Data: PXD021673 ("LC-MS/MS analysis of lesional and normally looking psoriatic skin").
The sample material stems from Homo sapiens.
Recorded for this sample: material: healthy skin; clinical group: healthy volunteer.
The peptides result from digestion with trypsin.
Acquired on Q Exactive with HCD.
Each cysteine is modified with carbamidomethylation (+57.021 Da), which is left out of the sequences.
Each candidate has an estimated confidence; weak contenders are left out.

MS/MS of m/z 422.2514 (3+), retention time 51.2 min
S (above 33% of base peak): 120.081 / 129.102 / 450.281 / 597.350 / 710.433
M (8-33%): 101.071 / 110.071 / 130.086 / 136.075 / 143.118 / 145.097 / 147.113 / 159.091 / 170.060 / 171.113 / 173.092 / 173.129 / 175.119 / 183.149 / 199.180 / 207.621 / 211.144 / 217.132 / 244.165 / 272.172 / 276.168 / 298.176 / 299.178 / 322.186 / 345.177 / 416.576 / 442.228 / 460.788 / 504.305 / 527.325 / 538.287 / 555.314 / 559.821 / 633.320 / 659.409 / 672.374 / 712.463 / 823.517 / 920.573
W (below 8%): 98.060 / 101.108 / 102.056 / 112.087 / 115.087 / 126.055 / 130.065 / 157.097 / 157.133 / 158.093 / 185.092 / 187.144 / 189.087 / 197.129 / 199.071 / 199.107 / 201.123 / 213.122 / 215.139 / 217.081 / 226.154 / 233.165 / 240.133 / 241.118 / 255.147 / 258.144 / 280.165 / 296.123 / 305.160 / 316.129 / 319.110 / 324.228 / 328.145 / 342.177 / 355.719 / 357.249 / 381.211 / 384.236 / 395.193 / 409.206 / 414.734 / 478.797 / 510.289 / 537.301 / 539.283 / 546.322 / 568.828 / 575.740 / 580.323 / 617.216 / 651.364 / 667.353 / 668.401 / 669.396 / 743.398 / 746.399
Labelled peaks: a1 at 101.108, imm. E at 102.056, imm. R-NH3 at 112.087, imm. F at 120.081, int SP-CO at 157.097, y1-NH3 at 158.093, b3 2+ at 173.092, y1 at 175.119, int PL-CO at 183.149, int SP at 185.092, int ES-CO at 189.087, int ES-H2O at 199.071, int PL at 211.144, int ES at 217.081, y3-NH3 2+ at 217.132, b2-H2O at 240.133, b2-NH3 at 241.118, b2 at 258.144, int FK at 276.168, int SPL-H2O at 280.165, int SPL at 298.176, y4 2+ at 299.178, y2-NH3 at 305.160, y2 at 322.186, int PLL at 324.228, b3 at 345.177, y5 2+ at 355.719, p-NH3 3+ at 416.576, b4 at 442.228, y3 at 450.281, y7 2+ at 460.788, y8 2+ at 504.305, b5-H2O at 537.301, b5-NH3 at 538.287, b5 at 555.314, y9-H2O 2+ at 559.821, y9 2+ at 568.828, y4-NH3 at 580.323, y4 at 597.350, b6-NH3 at 651.364, b6 at 668.401, y5 at 710.433, y6 at 823.517, y7 at 920.573
Candidate: KESPLLFKFR
Match confidence: 99%
Not ruled out: none
Modified residues: none
Calculated monoisotopic mass: 1263.7339 Da
Error: -1.2 ppm
Intensity explained: 57%
Bonds covered: 9 of 9
Protein's organism: Homo sapiens